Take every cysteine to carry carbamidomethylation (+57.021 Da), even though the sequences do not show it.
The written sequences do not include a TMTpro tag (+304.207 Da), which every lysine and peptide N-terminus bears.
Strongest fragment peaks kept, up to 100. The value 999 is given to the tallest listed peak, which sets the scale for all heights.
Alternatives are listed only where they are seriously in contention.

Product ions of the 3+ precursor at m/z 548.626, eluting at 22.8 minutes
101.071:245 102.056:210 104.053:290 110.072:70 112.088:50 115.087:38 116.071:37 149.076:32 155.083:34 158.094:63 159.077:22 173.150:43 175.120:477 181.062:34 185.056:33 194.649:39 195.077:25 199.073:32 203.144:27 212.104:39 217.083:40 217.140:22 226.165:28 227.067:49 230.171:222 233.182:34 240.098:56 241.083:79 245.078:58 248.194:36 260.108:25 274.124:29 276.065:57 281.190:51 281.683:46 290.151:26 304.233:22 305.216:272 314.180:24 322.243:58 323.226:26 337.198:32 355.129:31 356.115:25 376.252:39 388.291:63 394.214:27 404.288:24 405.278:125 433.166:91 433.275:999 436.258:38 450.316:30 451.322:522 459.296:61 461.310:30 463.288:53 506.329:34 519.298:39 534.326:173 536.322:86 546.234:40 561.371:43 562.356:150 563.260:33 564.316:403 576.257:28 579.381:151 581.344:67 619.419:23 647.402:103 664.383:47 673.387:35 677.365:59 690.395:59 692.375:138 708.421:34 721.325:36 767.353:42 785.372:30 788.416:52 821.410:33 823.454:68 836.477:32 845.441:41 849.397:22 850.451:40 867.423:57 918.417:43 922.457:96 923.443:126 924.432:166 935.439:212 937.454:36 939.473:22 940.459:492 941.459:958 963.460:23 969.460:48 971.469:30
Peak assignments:
y1: 451.32
y1++: 226.17
y2: 579.38
y3: 708.42
y4: 823.45
b1: 433.28
b2: 564.32
b3: 692.38
y2-H2O: 561.37
y2-NH3: 562.36
y2-NH3++: 281.68
a1: 405.28
a2: 536.32
a3: 664.38
Imm-Q: 101.07
Imm-E: 102.06
Imm-M: 104.05
cleaved tag: 305.22
Possible identities: {"QMQEDEQK": "99%"}
Theoretical neutral mass: 1642.8482 Da
Intensity explained: 40%
Organism: Mus musculus
Measured neutral mass: 1642.856 Da
Order not shown by the fragments: none

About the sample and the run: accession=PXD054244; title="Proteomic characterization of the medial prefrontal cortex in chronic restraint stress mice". The sample derives from Mus musculus. Experimental condition: material: medial prefrontal cortex. Protein cleavage by trypsin. Measurements were performed with Orbitrap Fusion Lumos as the instrument.